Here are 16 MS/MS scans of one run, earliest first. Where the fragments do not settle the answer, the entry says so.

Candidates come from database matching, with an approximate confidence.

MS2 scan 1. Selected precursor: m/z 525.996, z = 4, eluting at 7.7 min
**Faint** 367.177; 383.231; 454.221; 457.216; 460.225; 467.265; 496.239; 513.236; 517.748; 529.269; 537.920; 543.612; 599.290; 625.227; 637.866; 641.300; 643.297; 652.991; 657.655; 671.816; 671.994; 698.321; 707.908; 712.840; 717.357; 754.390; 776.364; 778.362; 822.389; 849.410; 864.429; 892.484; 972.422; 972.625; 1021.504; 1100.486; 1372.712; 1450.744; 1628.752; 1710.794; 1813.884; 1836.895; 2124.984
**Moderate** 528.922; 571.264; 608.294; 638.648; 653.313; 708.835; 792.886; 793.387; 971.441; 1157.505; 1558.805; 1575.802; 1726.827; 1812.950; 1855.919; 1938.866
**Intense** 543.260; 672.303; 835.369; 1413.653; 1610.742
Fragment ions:
1413.653 → y_13
543.260 → y_5
672.303 → y_6
835.369 → y_7
1610.742 → y_15-NH3
1726.827 → y_16
1157.505 → y_10
972.422 → y_8
513.236 → b_6-H2O
643.297 → y_11^2
671.816 → y_12^2
671.994 → y_19^3
698.321 → y_13-H2O^2
1100.486 → y_9
What it could be:
* SGTEVGR[+0.9840]AGKGQHYEGSSHR 0.70
* SGTEVGRAGKGQHYEGSSHR as its M+1 isotope 0.15
* another sequence or form 0.15
The extra dalton could be deamidation or an isotope peak.

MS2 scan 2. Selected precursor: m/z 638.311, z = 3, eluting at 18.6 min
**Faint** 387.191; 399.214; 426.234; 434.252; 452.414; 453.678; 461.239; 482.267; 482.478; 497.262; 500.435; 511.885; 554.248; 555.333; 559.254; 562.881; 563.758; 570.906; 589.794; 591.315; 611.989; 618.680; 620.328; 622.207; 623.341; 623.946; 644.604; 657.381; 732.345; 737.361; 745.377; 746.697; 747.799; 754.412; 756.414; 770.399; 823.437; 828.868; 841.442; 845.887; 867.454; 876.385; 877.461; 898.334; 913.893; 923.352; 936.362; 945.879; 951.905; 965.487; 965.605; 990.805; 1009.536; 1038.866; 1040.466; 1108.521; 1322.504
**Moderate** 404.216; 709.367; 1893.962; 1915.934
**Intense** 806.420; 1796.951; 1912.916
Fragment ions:
806.420 → y_8
1912.916 → precursor
709.367 → y_7
554.248 → b_10^2
841.442 → b_8-H3PO4
754.412 → b_7-H2O
828.868 → y_16^2
877.461 → y_9
434.252 → y_4
1009.536 → b_10-H3PO4
What it could be:
* KKEVDATS[+79.9663]PAPSTSSTVK 0.75
* KKEVDAT[+79.9663]SPAPSTSSTVK 0.15
Positional isomers that this scan does not fully resolve.

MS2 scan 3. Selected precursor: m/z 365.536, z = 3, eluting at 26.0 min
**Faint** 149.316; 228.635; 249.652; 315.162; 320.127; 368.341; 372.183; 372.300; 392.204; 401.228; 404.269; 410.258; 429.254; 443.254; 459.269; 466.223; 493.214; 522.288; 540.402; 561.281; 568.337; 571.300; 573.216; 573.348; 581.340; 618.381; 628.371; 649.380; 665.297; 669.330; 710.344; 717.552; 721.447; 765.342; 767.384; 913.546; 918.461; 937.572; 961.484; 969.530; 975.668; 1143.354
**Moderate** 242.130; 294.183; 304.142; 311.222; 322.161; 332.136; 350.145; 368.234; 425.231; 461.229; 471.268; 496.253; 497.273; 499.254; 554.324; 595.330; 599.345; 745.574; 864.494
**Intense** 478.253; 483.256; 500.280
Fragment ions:
500.280 → b_5
483.256 → b_5-NH3
496.253 → y_3
294.183 → y_2
599.345 → b_6
595.330 → y_4
368.234 → b_4-NH3
242.130 → b_5-NH3^2
372.183 → KGAD internal
710.344 → y_5
392.204 → b_7-H2O^2
581.340 → b_6-H2O
What it could be:
* KKGADVW[+15.9949]FK 0.90

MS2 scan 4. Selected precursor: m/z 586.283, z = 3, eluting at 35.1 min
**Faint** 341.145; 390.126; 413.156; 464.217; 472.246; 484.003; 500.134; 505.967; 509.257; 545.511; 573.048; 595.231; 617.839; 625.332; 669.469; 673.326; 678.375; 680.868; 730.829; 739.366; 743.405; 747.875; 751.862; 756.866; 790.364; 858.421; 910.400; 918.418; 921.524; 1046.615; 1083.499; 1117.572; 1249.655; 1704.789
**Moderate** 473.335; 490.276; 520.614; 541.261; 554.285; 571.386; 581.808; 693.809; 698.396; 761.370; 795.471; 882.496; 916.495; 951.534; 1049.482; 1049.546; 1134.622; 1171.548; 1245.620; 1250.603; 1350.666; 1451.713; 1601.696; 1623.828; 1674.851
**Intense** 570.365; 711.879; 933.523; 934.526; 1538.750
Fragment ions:
1538.750 → y_14
570.365 → y_5
951.534 → y_9-H3PO4
795.471 → y_7
1451.713 → y_13
1350.666 → y_12
761.370 → y_14-NH3^2
581.808 → y_10^2
882.496 → y_8
595.231 → b_6
What it could be:
* AM[+15.9949]STTSIS[+79.9663]SPQPGKLR 0.25
* AM[+15.9949]STTSISS[+79.9663]PQPGKLR 0.15
* another sequence or form 0.60
Positional isomers that this scan does not fully resolve.

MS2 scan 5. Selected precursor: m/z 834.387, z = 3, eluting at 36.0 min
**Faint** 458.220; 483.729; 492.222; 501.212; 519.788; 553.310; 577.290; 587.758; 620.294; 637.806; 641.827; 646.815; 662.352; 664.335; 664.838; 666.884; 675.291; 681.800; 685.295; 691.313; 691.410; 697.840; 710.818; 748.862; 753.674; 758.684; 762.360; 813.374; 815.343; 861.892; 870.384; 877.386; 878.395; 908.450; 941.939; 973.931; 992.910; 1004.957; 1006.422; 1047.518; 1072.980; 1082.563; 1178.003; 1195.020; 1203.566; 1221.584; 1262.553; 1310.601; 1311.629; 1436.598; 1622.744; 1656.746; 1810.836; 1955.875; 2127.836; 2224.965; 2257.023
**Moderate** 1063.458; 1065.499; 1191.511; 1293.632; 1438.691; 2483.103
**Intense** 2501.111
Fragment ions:
2501.111 → precursor
1438.691 → b_14
1191.511 → y_11
1063.458 → y_10
1293.632 → b_13-NH3
1810.836 → b_18
620.294 → y_5
762.360 → y_7
1622.744 → y_16
691.313 → y_6
1436.598 → y_14
675.291 → y_13^2
1006.422 → y_9
1262.553 → y_12
1221.584 → b_12-H2O
877.386 → y_8
1047.518 → b_10-H2O
1072.980 → y_21^2
492.222 → y_4
483.729 → b_9^2
1955.875 → y_19-H2O
870.384 → b_17^2
1178.003 → b_23^2
646.815 → b_13-H2O^2
587.758 → y_11-NH3^2
861.892 → b_17-NH3^2
What it could be:
* LDQGNLHTSVSSAQGQ[+0.9840]DAAQSEEK 0.98

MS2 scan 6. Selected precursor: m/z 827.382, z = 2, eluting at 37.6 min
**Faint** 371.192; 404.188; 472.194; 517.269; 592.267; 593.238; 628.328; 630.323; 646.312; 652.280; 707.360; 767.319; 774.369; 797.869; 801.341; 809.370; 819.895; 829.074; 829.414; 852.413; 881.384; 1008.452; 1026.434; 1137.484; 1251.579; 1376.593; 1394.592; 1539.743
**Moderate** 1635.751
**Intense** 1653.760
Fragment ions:
1653.760 → precursor
1394.592 → y_11-H2O
646.312 → y_5
517.269 → y_4
1008.452 → b_8
1026.434 → y_8
628.328 → b_5
767.319 → b_6
404.188 → y_3
1137.484 → b_9
371.192 → b_3
774.369 → y_6
What it could be:
* LQEKEDLQELNDR, carrying an aluminium ion in place of three protons (+23.958 Da) at an undetermined site 0.90

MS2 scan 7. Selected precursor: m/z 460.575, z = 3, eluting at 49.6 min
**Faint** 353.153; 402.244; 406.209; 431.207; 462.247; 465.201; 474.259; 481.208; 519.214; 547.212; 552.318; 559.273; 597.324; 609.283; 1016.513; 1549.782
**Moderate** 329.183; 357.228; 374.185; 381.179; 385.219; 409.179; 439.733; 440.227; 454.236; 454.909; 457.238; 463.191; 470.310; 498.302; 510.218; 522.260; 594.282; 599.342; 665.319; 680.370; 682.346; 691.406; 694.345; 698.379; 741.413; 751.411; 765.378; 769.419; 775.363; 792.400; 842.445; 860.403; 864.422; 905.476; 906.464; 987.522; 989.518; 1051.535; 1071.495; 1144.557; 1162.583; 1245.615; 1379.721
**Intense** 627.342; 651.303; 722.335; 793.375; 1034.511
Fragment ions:
722.335 → b_6
651.303 → b_5
793.375 → b_7
1034.511 → b_9
1379.721 → precursor
498.302 → b_4
694.345 → a_6
457.238 → y_4-NH3
329.183 → y_3-NH3
385.219 → b_3
454.909 → precursor-NH3^3
470.310 → a_4
357.228 → a_3
906.464 → b_8
765.378 → a_7
775.363 → b_7-H2O
1162.583 → b_10
1144.557 → b_10-H2O
864.422 → y_8-H2O
1016.513 → b_9-H2O
474.259 → y_4
What it could be:
* RVELEAALQQAK, carrying an aluminium ion in place of three protons (+23.958 Da) at an undetermined site 0.90

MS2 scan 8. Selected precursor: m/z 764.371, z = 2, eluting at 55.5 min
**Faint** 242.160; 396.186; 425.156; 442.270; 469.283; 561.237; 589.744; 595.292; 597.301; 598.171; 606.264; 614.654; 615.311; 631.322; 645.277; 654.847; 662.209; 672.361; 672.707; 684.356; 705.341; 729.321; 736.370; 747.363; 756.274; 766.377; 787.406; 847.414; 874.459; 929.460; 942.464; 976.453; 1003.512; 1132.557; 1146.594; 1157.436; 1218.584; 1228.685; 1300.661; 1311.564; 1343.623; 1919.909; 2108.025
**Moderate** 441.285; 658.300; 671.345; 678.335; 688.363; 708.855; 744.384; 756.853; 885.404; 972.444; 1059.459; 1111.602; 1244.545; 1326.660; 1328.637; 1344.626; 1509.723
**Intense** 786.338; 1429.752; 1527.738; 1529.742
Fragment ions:
1527.738 → precursor
786.338 → y_8
1059.459 → y_11
441.285 → a_6
885.404 → y_9
972.444 → y_10
688.363 → y_8-H3PO4
469.283 → b_6
1343.623 → y_15
729.321 → y_7
874.459 → y_10-H3PO4
What it could be:
* AIGGGLSSVGGGS[+79.9663]STIK 0.35
* AIGGGLSSVGGGSS[+79.9663]TIK 0.35
* AIGGGLSSVGGGSST[+79.9663]IK 0.20
Positional isomers that this scan does not fully resolve.

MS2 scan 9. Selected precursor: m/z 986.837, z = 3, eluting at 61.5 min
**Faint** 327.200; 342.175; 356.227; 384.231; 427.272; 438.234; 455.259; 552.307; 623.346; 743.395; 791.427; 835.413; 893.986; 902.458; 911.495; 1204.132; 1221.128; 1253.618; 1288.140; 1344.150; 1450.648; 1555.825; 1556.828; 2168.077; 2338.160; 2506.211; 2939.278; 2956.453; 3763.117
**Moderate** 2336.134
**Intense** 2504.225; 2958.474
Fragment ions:
2958.474 → precursor
2504.225 → y_26
2336.134 → y_24
455.259 → b_5
623.346 → b_7
2168.077 → y_22
384.231 → b_4
1288.140 → y_27^2
791.427 → b_9
911.495 → y_10
743.395 → y_8
1450.648 → y_14
438.234 → b_5-NH3
342.175 → GNVA internal
356.227 → a_4
552.307 → b_6
What it could be:
* ALAQAPAPAPGPAQGPLPM[+15.9949]KS[+79.9663]PAPGNVAASK 0.70
* ALAQAPAPAP[+15.9949]GPAQGPLPMKS[+79.9663]PAPGNVAASK 0.10
* another sequence or form 0.20
Positional isomers that this scan does not fully resolve.

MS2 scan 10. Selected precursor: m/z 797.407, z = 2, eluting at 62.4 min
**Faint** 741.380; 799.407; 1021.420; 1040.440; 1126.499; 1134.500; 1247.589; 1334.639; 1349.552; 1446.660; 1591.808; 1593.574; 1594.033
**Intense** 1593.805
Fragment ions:
1593.805 → precursor
1021.420 → b_8
1134.500 → b_9
1334.639 → b_11
1247.589 → b_10
What it could be:
* VRN[+0.9840]NYDEEIISLK 0.50
* VRNN[+0.9840]YDEEIISLK 0.35
* another sequence or form 0.15
Positional isomers that this scan does not fully resolve.

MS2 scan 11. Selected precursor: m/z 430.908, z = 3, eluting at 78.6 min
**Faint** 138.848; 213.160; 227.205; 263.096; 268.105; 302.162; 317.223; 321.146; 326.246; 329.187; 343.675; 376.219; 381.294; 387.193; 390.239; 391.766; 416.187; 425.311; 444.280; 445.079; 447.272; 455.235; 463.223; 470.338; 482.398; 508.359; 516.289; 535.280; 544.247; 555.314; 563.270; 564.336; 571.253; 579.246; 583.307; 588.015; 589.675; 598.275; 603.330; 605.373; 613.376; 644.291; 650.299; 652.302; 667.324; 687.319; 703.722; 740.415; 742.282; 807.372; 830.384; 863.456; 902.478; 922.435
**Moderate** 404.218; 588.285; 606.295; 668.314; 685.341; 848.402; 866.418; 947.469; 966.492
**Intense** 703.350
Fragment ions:
703.350 → y_5
588.285 → y_4-H2O
685.341 → y_5-H2O
606.295 → y_4
404.218 → y_3
866.418 → y_6
947.469 → y_7-H2O
848.402 → y_6-H2O
326.246 → b_3
387.193 → y_3-NH3
213.160 → LV internal
425.311 → b_4
What it could be:
* LLVVYPW[+15.9949]TQR 0.65
* another sequence or form 0.35

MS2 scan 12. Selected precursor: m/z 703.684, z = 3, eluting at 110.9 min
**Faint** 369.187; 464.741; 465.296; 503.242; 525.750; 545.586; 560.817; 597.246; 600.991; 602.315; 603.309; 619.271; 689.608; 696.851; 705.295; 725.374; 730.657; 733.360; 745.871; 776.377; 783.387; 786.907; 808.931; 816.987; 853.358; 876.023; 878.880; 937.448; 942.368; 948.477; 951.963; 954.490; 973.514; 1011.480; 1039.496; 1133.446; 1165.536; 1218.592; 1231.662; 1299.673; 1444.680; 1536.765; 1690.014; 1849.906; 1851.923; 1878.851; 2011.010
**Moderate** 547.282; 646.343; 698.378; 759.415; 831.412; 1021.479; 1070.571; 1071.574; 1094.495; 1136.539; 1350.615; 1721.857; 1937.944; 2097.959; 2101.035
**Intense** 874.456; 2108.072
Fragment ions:
874.456 → y_8
547.282 → y_5
1350.615 → b_13
646.343 → y_6
759.415 → y_7
1071.574 → y_10 iso1
1070.571 → y_10
1021.479 → b_10-H2O
1136.539 → b_11
1039.496 → b_10
1536.765 → y_14
973.514 → y_9
1851.923 → y_17
725.374 → y_13^2
What it could be:
* VASESVSLELPVDIVPDSTK with an aluminium ion in place of three protons (+23.958 Da) (unlocalised) 0.40
* another sequence or form 0.60

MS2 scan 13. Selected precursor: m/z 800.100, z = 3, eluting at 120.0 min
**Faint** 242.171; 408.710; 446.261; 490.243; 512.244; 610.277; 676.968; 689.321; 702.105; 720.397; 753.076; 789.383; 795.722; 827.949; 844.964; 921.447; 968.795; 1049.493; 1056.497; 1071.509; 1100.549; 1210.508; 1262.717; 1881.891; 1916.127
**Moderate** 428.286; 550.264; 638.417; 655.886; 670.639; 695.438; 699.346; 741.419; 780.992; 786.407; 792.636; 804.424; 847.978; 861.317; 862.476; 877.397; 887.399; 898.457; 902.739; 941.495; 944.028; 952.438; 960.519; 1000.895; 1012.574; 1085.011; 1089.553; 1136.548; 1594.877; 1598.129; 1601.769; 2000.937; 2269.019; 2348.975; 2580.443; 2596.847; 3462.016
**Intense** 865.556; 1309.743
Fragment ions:
865.556 → y_9
1309.743 → y_13
695.438 → y_7
786.407 → b_7-H2O
428.286 → y_4
638.417 → y_6
1594.877 → y_16
960.519 → b_9
1089.553 → b_10
804.424 → b_7
1012.574 → y_10
What it could be:
* IVSW[+3.9949]SQVGVEPSIM[+15.9949]GIGPIPAIK 0.35
* another sequence or form 0.65

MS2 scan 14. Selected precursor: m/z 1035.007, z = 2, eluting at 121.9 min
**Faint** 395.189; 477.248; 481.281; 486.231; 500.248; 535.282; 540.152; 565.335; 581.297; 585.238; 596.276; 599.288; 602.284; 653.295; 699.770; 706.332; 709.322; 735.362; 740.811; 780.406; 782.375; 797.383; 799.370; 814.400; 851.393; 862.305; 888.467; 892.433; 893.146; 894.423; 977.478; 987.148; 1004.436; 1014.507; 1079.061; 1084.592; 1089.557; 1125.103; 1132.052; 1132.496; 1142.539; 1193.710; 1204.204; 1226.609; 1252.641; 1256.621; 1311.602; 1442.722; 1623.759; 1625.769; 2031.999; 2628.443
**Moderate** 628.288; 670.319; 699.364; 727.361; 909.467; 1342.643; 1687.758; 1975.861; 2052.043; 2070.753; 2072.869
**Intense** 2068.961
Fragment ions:
1342.643 → y_12
670.319 → y_6
727.361 → b_7
909.467 → b_9-H2O
628.288 → b_6
699.364 → a_7
799.370 → y_7
735.362 → y_7-CH4SO
1142.539 → y_10
599.288 → y_5
814.400 → b_8
1252.641 → b_12-H2O
395.189 → y_3
797.383 → b_8-NH3
894.423 → y_8-H2O
653.295 → y_6-NH3
What it could be:
* ANALEEVSIETIEAGFM[+15.9949]TK 0.90

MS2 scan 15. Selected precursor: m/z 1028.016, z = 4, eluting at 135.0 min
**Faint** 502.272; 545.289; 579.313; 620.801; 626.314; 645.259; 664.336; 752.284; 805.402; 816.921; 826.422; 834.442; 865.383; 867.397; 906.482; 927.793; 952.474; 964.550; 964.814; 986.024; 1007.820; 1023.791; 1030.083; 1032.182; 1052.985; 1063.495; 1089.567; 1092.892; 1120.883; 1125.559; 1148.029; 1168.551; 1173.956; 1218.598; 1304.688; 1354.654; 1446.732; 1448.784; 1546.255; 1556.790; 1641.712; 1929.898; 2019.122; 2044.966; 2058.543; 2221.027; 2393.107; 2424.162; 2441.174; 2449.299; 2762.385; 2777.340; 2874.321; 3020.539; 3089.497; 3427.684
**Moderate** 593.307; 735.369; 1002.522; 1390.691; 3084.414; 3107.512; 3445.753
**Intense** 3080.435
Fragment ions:
1002.522 → y_10
3107.512 → b_28
735.369 → y_7
593.307 → y_5
3445.753 → b_32
3089.497 → b_28-H2O
1089.567 → y_11
664.336 → y_6
1218.598 → y_12
834.442 → y_8
3020.539 → b_27
545.289 → y_11^2
2424.162 → b_21-H2O
3427.684 → b_32-H2O
579.313 → PPAAIE internal
1641.712 → b_14-H2O
1168.551 → b_9-NH3
What it could be:
* LPEEW[+15.9949]SQWLGGSSWPGYVRPLPPAAIESPAVAAPAYSR 0.10
* LPEEWSQW[+15.9949]LGGSSWPGYVRPLPPAAIESPAVAAPAYSR 0.10
* LPEEWSQWLGGSSWP[+15.9949]GYVRPLPPAAIESPAVAAPAYSR 0.10
* LPEEWSQWLGGSSW[+15.9949]PGYVRPLPPAAIESPAVAAPAYSR 0.05
* another sequence or form 0.65
Positional isomers that this scan does not fully resolve.

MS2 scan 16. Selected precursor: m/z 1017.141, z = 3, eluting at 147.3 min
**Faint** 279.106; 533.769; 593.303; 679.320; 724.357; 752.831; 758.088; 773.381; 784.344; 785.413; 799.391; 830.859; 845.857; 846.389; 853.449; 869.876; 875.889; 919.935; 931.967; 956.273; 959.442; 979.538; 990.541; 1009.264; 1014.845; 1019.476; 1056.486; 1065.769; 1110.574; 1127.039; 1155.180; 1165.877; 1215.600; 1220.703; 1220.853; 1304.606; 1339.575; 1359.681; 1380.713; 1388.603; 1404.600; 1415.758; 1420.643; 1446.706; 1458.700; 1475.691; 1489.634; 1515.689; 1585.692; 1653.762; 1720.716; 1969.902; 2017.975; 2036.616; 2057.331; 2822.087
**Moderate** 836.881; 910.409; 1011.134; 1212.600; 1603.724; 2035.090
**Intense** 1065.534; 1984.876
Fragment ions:
1065.534 → y_8
1984.876 → b_18
1212.600 → y_9
1603.724 → b_15
1011.134 → precursor-H2O^3
910.409 → b_17-H2O^2
836.881 → b_16-H2O^2
1585.692 → b_15-H2O
853.449 → y_6
593.303 → y_4
752.831 → b_14^2
1339.575 → b_13-H2O
1446.706 → y_11
773.381 → y_12^2
1388.603 → b_24^2
679.320 → b_7-H2O
1359.681 → y_10
What it could be:
* SSPRPDGVEDSTEFVSFFPDFLW[+31.9898]TVR 0.35
* another sequence or form 0.65

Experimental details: Origin (species): Homo sapiens. Sample details: material: esophageal biopsy. Enzymatic digestion was performed using trypsin. The measurements were made on timsTOF Pro 2.